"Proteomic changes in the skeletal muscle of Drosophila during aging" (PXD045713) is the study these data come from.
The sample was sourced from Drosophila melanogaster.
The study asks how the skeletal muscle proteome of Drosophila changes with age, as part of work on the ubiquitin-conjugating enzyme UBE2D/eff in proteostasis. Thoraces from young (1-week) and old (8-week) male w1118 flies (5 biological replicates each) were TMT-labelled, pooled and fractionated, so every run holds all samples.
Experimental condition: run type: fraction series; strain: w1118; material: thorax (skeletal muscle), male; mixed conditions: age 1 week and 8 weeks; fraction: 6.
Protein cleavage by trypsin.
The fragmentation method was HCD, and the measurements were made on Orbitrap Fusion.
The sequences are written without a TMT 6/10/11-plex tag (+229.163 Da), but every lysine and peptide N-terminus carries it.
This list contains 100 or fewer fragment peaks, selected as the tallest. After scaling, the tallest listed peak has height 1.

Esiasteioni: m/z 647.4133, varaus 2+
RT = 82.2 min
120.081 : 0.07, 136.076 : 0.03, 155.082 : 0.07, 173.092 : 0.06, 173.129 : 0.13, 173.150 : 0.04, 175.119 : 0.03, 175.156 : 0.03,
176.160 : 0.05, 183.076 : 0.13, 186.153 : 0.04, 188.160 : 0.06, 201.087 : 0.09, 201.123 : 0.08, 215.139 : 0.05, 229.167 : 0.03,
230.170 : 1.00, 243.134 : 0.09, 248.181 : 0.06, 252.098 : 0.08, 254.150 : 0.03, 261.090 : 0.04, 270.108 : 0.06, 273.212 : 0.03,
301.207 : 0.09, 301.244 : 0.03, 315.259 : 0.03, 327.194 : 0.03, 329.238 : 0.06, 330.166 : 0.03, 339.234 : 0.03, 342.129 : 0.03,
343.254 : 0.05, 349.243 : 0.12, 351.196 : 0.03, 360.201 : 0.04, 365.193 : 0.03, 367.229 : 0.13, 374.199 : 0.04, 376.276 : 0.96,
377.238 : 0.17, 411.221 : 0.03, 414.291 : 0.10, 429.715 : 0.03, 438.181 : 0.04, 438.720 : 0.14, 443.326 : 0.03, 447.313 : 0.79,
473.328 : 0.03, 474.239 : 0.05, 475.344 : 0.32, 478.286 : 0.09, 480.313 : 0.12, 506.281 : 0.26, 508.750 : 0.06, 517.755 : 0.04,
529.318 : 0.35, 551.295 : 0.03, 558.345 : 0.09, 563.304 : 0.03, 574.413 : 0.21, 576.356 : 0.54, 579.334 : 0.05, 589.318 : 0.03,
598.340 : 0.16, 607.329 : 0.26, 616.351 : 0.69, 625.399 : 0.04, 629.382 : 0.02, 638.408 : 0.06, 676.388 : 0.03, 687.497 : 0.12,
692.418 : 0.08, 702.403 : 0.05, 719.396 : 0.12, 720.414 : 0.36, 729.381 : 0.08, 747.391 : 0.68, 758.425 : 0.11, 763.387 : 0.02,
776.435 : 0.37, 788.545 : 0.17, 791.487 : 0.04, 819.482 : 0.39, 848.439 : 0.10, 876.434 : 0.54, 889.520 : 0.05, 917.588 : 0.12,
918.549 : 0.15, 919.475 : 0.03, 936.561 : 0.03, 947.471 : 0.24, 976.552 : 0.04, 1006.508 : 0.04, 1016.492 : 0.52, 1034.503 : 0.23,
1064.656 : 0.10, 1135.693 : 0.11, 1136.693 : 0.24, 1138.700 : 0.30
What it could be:
  FETLVVK - 0.99
Formula: C56[13C]8H106N10[15N]2O15; Matched intensity: 35%; Backbone bonds with an ion: 6 of 6; Protein: Tyrosine 3-monooxygenase (ple, P18459); Residues: 39-45; Precursor neutral mass: 1292.812 Da
Assigned peaks: {"120.08": "imm(F)", "230.17": "whole tag", "349.24": "a1", "376.28": "y1", "377.24": "b1", "475.34": "y2", "478.29": "a2", "506.28": "b2", "574.41": "y3", "579.33": "a3", "589.32": "b3-18", "607.33": "b3", "638.41": "parent-18(2+)", "687.50": "y4", "692.42": "a4", "702.40": "b4-18", "720.41": "b4", "788.55": "y5", "791.49": "a5", "819.48": "b5", "917.59": "y6", "918.55": "b6"}